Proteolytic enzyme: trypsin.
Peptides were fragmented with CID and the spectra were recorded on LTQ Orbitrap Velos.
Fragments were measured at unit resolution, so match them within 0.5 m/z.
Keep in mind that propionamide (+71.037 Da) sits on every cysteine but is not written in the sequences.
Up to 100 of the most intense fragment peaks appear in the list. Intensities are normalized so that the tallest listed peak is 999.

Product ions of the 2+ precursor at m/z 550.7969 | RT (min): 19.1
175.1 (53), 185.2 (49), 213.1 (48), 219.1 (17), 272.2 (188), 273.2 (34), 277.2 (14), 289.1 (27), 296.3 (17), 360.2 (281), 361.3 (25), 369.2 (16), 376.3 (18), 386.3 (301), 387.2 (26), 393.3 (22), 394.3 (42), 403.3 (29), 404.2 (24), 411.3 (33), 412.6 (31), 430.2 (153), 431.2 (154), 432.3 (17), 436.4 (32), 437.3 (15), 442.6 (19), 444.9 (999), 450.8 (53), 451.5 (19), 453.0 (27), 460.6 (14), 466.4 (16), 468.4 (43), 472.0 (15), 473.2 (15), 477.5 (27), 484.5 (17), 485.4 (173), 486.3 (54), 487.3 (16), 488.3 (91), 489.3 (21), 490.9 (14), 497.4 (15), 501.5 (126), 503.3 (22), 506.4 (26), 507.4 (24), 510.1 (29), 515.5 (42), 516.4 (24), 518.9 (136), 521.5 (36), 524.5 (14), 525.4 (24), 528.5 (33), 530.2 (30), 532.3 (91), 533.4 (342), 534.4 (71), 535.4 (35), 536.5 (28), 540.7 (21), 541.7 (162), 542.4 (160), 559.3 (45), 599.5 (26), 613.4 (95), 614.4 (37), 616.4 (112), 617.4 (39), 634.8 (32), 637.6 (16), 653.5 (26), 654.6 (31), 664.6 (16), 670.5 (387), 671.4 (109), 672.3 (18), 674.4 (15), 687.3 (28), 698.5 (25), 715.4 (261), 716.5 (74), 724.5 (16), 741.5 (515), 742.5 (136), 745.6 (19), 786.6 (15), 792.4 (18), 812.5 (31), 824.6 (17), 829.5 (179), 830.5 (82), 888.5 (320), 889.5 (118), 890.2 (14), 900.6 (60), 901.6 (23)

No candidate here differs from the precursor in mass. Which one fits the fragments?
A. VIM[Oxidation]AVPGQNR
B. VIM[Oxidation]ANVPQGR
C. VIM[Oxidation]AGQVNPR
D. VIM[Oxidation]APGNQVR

C, VIM[Oxidation]AGQVNPR.

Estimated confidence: confident, 99%
Annotated peaks:
175.1 → y1+
272.2 → y2+
386.3 → y3+
485.4 → y4+
613.4 → y5+
670.5 → y6+
741.5 → y7+
888.5 → y8+
444.9 → y8++
501.5 → y9++
360.2 → b3+
431.2 → b4+
488.3 → b5+
616.4 → b6+
715.4 → b7+
829.5 → b8+
468.4 → y4-NH3+
698.5 → b7-NH3+
812.5 → b8-NH3+
185.2 → a2+
403.3 → a4+
361.3 → b3+ isotope
387.2 → y3+ isotope
432.3 → b4+ isotope
486.3 → y4+ isotope
489.3 → b5+ isotope
614.4 → y5+ isotope
617.4 → b6+ isotope
671.4 → y6+ isotope
716.5 → b7+ isotope
742.5 → y7+ isotope
830.5 → b8+ isotope
889.5 → y8+ isotope